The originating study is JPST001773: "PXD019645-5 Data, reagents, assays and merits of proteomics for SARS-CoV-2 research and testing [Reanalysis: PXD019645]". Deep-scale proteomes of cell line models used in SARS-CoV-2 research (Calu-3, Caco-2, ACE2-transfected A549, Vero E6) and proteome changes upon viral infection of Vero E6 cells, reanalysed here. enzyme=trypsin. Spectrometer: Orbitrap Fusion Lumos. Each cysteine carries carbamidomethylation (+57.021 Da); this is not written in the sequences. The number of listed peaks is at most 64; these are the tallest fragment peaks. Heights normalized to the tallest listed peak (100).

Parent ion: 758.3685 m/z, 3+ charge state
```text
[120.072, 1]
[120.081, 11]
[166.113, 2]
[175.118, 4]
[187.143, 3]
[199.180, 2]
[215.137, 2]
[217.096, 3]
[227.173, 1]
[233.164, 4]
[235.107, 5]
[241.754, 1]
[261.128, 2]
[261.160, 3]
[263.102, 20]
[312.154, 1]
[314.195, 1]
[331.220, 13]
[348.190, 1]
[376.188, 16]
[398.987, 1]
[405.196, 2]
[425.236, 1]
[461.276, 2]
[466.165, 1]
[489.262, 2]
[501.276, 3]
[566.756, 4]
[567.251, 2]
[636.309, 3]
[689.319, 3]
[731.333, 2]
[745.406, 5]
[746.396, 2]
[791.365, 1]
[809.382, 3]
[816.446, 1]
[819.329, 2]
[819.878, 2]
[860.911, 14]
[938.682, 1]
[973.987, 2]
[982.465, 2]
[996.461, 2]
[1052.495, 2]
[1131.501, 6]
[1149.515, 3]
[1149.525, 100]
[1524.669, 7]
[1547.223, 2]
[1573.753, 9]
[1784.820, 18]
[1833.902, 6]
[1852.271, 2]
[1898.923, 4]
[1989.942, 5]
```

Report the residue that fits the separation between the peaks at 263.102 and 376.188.
Subtraction gives 113.086, which matches the residue mass of leucine or isoleucine (L/I) (113.084).

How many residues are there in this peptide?
Its length is 18 residues.

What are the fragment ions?
y1 +R: 175.118
y2 +R: 331.220
y2^2+: 166.113
y6: 809.382
y6^2+: 405.196
y9 +PQD: 1149.525
y11^2+ +LD: 689.319
y12 +M[+15.9949]: 1524.669
y14 +FL: 1784.820
b2 +FD: 263.102
b3 +L: 376.188
y2-NH3: 314.195
y9-NH3^2+: 566.756
y13-CH4SO: 1573.753
y15-CH4SO: 1833.902
a2: 235.107
a3: 348.190
LI-CO internal: 199.180
LI internal: 227.173
IF-CO internal: 233.164
LM[+15.9949] internal: 261.128
IF internal: 261.160
immonium F: 120.081

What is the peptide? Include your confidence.
FDLIFLM[+15.9949]LDPQDEAYDRR
Probability: 99%

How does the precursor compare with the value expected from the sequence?
Error +0.1 ppm vs. calculated m/z 758.3684.

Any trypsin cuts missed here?
The count is 1, after R17.